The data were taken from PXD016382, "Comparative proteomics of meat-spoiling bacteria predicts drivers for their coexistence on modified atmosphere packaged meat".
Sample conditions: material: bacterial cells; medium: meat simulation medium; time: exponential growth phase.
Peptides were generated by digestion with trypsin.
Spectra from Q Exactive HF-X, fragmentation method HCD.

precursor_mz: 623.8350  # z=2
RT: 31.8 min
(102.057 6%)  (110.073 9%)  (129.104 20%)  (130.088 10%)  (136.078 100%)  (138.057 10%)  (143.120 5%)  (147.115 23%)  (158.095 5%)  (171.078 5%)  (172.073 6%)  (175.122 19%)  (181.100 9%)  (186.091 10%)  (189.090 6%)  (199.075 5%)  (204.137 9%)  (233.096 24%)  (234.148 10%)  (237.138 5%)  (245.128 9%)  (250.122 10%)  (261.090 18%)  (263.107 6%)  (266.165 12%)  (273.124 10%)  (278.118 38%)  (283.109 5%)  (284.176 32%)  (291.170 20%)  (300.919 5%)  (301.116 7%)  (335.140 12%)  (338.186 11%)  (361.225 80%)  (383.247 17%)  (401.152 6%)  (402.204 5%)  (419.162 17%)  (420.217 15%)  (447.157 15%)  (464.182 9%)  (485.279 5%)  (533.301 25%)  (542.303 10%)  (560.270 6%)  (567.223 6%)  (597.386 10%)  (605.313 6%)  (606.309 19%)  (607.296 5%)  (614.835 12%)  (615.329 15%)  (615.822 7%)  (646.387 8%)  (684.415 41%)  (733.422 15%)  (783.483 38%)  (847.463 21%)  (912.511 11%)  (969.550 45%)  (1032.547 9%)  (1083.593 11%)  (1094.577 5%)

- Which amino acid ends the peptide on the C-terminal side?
  Lysine (K)

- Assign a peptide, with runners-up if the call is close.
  {"YNGEVSTIVHK": "high, 99%"}

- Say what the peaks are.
  102.057: immonium E, 110.073: immonium H, 129.104: y1-H2O, 130.088: y1-NH3, 136.078: immonium Y, 147.115: y1, 171.078: internal ST-H2O, 172.073: internal NG, 189.090: internal ST, 237.138: internal VH, 250.122: a2, 261.090: b2-NH3, 266.165: y2-H2O, 278.118: b2, 283.109: internal NGE-H2O, 284.176: y2, 301.116: internal NGE, 335.140: b3, 383.247: y3, 447.157: b4-NH3, 464.182: b4, 485.279: y9 2+, 533.301: y10-H2O 2+, 542.303: y10 2+, 597.386: y5, 614.835: precursor-H2O 2+, 684.415: y6, 783.483: y7, 969.550: y9, 1083.593: y10
Likely interfering peptide: ESGQNSILESGK (2+, m/z 624.82): 204.137: y2, 291.170: y3, 420.217: y4, 646.387: y6, 733.422: y7, 847.463: y8, 1032.547: y10